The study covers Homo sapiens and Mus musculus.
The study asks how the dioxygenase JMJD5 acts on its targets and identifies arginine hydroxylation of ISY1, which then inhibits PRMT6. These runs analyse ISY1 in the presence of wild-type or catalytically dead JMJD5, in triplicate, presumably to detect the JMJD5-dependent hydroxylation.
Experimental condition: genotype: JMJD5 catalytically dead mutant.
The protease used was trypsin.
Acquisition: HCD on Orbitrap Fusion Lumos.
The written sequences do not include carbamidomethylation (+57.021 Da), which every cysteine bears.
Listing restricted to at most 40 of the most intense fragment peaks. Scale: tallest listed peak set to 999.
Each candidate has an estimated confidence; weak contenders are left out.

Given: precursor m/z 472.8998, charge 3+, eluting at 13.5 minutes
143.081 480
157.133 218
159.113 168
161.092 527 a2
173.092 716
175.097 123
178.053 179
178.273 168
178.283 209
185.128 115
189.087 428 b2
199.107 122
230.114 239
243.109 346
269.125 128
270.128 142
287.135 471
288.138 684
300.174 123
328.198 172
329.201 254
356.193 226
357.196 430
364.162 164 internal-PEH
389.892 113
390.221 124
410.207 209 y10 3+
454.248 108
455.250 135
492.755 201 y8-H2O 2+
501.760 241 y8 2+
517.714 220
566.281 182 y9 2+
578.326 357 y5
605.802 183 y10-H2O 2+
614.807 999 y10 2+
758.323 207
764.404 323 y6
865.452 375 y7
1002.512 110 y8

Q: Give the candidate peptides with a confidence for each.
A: STPEHTWSSRKT
How sure: 99%